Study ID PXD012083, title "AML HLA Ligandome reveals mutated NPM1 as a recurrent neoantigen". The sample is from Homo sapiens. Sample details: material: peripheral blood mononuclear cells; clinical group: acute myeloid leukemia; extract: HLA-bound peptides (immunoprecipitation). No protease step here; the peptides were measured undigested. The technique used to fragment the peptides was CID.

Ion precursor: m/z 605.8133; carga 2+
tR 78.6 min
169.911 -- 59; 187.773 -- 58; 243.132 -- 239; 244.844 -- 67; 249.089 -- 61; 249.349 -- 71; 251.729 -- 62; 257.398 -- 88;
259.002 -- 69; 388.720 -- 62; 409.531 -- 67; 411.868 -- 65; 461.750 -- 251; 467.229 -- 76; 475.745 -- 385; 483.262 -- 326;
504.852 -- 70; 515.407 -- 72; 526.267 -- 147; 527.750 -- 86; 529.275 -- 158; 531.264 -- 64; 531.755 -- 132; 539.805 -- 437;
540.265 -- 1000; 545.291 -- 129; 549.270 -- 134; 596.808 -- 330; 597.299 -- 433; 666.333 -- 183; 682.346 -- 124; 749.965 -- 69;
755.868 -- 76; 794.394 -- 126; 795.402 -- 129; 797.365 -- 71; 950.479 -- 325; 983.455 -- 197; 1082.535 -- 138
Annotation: 243.132 [y2-H2O], 467.229 [b8-NH3(2+)], 475.745 [b8(2+)], 529.275 [b4], 531.264 [b9-H2O(2+)], 531.755 [b9-NH3(2+)], 540.265 [b9(2+)], 545.291 [y5], 596.808 [p-H2O(2+)], 597.299 [p-NH3(2+)], 666.333 [b5], 682.346 [y6], 794.394 [b6], 795.402 [b6 isotope], 950.479 [b8], 983.455 [y8]
Top hit: KVWDHQGVEL, 99%
PTMs: none
Molecular formula: C55H83N15O16
Monoisotopic mass: 1209.6142 Da
Explained intensity: 61%
Bonds covered: 6 of 9